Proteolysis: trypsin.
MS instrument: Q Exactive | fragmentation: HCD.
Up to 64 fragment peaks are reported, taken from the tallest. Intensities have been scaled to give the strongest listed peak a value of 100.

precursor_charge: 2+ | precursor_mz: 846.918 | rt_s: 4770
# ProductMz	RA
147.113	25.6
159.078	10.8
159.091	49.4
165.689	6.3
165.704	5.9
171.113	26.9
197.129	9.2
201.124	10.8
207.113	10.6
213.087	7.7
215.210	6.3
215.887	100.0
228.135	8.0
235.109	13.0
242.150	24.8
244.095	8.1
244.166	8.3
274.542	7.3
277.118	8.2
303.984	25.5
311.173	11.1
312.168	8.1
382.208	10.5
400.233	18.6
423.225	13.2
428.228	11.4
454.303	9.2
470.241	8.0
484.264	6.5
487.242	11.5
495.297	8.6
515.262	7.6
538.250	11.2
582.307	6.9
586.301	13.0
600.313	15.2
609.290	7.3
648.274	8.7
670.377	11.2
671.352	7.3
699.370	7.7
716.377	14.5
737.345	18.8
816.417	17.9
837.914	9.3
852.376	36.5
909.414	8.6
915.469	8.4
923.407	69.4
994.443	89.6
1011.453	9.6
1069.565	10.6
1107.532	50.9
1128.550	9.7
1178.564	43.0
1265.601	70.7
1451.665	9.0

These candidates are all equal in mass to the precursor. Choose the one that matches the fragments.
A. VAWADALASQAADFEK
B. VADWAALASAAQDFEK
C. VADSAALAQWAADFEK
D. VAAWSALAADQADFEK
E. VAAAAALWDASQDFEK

D

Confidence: 0.99
Marked peaks: 147.113 y1, 159.078 int SA, 159.091 W immonium, 171.113 b2, 242.150 b3, 244.095 int DQ, 277.118 int FE, 400.233 a4, 423.225 y3, 428.228 b4, 515.262 b5, 538.250 y4, 586.301 b6, 609.290 y5, 699.370 b7, 737.345 y6, 837.914 precursor-H2O^2, 852.376 y7, 923.407 y8, 994.443 y9, 1107.532 y10, 1178.564 y11, 1265.601 y12, 1451.665 y13